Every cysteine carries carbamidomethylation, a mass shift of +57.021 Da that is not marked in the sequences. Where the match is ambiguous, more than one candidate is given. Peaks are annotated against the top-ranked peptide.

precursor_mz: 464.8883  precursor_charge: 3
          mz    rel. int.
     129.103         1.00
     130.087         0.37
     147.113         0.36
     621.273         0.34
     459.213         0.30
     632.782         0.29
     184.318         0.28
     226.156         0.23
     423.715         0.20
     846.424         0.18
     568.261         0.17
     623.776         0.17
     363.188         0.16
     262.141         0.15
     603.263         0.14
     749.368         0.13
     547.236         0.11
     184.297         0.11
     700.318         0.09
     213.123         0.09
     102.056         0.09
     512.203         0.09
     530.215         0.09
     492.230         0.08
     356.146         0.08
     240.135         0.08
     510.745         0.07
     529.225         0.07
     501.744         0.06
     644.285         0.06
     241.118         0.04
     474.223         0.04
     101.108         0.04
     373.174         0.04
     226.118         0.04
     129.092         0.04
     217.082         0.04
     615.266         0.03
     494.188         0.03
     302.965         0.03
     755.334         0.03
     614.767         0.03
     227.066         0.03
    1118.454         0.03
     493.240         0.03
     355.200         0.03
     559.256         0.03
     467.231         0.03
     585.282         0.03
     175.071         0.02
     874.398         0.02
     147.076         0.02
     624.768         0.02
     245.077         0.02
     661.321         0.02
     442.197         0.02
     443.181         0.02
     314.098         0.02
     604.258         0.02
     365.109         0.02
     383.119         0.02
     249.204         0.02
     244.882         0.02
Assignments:
- y1-H2O, 129.10
- y1-NH3, 130.09
- y1, 147.11
- y5, 621.27
- precursor-NH3³⁺, 459.21
- y11²⁺, 632.78
- int(PK), 226.16
- y7²⁺, 423.72
- y7, 846.42
- y10²⁺, 568.26
- b11²⁺, 623.78
- y3, 363.19
- y2, 262.14
- y5-H2O, 603.26
- y6, 749.37
- b5, 547.24
- int(PKEETD), 700.32
- imm E, 102.06
- b5-NH3, 530.22
- y4, 492.23
- b3-NH3, 356.15
- b2-H2O, 240.14
- y9²⁺, 510.75
- b5-H2O, 529.23
- y9-H2O²⁺, 501.74
- b6, 644.29
- b2-NH3, 241.12
- y4-H2O, 474.22
- a1, 101.11
- b3, 373.17
- int(TD), 217.08
- b11-NH3²⁺, 615.27
- b11-H2O²⁺, 614.77
- int(ED-H2O), 227.07
- int(PKE), 355.20
- y10-H2O²⁺, 559.26
- y8²⁺, 467.23
- int(SS), 175.07
- int(SS-CO), 147.08
- int(ED), 245.08
- b4-H2O, 442.20
- b4-NH3, 443.18
Top candidate: KEDSSPKEETDK
Match confidence: confident
Alternatives: nothing close
Modified residues: none
Calculated mass: 1391.6416 Da
Mass error: +1.0 ppm
Explained intensity: 85%
Bonds covered: 11 of 11
From protein: Adipocyte enhancer-binding protein 1 (AEBP1, Q8IUX7)
Residues: 344-355
Stretches of unproven order: none

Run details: The sample analysed here came from Homo sapiens. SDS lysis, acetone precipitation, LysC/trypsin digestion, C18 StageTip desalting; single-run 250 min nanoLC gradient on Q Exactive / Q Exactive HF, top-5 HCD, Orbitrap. Sample details: material: high-grade serous ovarian tumour tissue; clinical group: high-grade serous ovarian cancer. Enzyme used for proteolysis: trypsin. Spectra were acquired by HCD fragmentation.